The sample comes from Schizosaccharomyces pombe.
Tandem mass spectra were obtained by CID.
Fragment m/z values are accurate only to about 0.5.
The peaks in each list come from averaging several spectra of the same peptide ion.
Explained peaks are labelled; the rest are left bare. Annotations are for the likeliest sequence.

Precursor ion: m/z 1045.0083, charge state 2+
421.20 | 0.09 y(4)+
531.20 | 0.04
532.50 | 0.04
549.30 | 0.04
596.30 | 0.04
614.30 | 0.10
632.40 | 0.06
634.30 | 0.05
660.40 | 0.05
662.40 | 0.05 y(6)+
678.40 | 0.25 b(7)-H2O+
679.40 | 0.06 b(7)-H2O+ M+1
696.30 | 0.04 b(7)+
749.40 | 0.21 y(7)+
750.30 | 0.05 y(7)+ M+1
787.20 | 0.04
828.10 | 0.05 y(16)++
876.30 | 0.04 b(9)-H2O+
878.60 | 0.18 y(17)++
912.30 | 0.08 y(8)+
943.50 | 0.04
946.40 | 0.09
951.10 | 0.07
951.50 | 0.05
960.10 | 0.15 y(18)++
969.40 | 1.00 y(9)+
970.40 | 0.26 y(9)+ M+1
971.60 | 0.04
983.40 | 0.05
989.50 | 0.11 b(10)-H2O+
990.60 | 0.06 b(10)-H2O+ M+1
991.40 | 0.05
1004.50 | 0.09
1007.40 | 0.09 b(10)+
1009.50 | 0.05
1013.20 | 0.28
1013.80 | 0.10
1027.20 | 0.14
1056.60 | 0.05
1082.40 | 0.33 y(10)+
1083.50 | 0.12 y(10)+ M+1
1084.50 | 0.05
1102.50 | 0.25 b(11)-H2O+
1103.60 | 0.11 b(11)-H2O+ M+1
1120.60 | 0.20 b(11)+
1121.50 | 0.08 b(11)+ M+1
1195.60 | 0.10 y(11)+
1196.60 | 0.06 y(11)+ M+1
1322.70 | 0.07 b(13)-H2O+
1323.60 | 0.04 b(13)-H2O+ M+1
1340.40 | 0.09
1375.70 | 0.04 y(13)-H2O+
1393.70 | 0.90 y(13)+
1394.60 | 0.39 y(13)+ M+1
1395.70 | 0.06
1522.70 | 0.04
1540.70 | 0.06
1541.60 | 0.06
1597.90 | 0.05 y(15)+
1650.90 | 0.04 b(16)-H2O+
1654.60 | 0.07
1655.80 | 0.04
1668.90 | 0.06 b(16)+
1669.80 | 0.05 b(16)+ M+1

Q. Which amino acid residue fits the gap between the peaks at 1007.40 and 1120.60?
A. Taking the difference yields 113.20, in agreement with leucine or isoleucine (L/I), residue mass 113.08.

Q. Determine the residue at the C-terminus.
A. Residue: lysine (K).

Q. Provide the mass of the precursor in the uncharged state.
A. Taking the proton mass 1.00728 off the m/z and then multiplying by 2 gives 2088.002 Da.

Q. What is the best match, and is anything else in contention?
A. GLYTGGM[Oxidation]PTLIGYSLQGC[Carbamidomethyl]GK [0.99]

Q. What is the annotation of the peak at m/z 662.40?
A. The peak at m/z 662.40 is assigned to y(6)+, which represents the last 6 residues (LQGCGK), charge 1+.

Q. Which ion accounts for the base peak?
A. mz=969.40; ion=y(9)+; description=the last 9 residues (GYSLQGCGK), charge 1+